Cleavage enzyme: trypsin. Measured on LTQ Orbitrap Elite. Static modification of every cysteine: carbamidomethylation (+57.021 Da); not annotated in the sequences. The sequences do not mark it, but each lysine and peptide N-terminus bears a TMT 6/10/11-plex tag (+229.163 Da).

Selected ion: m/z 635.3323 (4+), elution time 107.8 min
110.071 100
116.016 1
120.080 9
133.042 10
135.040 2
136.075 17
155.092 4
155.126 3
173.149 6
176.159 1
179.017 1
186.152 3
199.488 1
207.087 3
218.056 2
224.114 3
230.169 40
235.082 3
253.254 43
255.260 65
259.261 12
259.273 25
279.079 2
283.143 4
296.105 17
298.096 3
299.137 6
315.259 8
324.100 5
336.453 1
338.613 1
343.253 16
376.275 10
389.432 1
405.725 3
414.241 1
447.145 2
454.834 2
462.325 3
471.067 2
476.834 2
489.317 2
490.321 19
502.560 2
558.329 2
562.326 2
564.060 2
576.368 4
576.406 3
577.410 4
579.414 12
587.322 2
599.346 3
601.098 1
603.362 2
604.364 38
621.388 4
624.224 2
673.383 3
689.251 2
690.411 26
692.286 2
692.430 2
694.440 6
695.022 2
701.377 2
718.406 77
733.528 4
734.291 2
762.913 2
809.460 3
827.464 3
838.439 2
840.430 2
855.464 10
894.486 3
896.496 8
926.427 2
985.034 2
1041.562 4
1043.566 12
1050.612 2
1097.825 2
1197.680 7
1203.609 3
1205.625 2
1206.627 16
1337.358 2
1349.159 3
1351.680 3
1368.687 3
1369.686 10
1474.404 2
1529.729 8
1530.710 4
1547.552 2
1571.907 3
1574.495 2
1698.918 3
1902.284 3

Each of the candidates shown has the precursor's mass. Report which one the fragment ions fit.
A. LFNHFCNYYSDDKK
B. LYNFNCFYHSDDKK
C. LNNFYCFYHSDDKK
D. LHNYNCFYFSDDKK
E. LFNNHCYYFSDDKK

LFNNHCYYFSDDKK, listed as E. Count of matched b and y ions: 6 for A, 4 for B, 5 for C, 6 for D and 10 for E.

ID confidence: 99%
Matched peaks: 110.071 (immonium H), 120.080 (immonium F), 133.042 (immonium C(cam)), 136.075 (immonium Y), 230.169 (cleaved tag), 296.105 (CY-28 internal), 298.096 (HC internal), 315.259 (a1), 324.100 (CY internal), 343.253 (b1), 376.275 (y1), 462.325 (a2), 490.321 (b2), 576.368 (a3), 599.346 (y6^2), 604.364 (b3), 624.224 (HCYY internal), 690.411 (a4), 701.377 (b4-17), 718.406 (b4), 733.528 (y2), 827.464 (a5), 838.439 (b5-17), 855.464 (b5), 1050.612 (y5), 1197.680 (y6)